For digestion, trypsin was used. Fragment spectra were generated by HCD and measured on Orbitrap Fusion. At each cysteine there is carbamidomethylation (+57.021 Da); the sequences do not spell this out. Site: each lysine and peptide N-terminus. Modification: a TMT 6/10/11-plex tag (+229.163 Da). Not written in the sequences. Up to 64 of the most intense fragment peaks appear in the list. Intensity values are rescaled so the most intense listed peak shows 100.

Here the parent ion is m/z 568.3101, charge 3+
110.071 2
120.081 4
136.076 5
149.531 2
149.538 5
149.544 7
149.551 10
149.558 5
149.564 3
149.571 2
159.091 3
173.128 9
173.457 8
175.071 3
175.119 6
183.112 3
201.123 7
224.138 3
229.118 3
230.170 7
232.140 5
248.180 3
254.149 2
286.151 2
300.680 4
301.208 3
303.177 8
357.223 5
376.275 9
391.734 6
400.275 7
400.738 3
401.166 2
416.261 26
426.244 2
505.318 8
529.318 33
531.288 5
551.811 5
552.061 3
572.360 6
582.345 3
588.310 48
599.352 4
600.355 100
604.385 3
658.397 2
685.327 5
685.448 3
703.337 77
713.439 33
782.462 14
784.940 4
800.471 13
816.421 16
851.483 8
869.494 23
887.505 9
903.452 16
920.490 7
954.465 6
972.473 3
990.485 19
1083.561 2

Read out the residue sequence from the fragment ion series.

Charge 3+ and m/z 568.3101 put the neutral mass of the precursor at 1701.908 Da.

We read the y series from the C-terminus, starting from water plus a proton (19.018):
y1 175.119: +156.101 = R
y2 232.140: +57.021 = G
y3 303.177: +71.037 = A
y4 416.261: +113.084 = L/I
y5 531.288: +115.027 = D
y6 588.310: +57.022 = G
y7 703.337: +115.027 = D
y8 816.421: +113.084 = L/I
y9 903.452: +87.031 = S
y10 990.485: +87.033 = S
Subtracting the last y ion from MH+: 712.43 = a gap that this step does not resolve

Stepping through the b ions from the N-terminus, beginning from a proton (1.007):
b1 301.208: +300.201 = A with the terminal +229.16
b2 400.275: +99.067 = V
b3 529.318: +129.043 = E
b4 600.355: +71.037 = A
b5 713.439: +113.084 = L/I
b6 800.471: +87.032 = S
b7 887.505: +87.034 = S

The peptide that matches is AVEALSSLDGDLAGR, with a calculated mass of 1701.910 Da. Telling L from I takes more than these masses.

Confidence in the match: high, 99%
Peak identities: 173.128 (int. LS-CO), 175.071 (int. SS), 175.119 (y1), 183.112 (int. LS-H2O), 201.123 (int. LS), 229.118 (int. VE), 230.170 (tag ion), 232.140 (y2), 286.151 (y3-NH3), 301.208 (b1), 303.177 (y3), 400.275 (b2), 401.166 (int. LDGD), 416.261 (y4), 529.318 (b3), 531.288 (y5), 572.360 (a4), 582.345 (b4-H2O), 588.310 (y6), 600.355 (b4), 685.327 (y7-H2O), 685.448 (a5), 703.337 (y7), 713.439 (b5), 782.462 (b6-H2O), 800.471 (b6), 816.421 (y8), 869.494 (b7-H2O), 887.505 (b7), 903.452 (y9), 972.473 (y10-H2O), 990.485 (y10)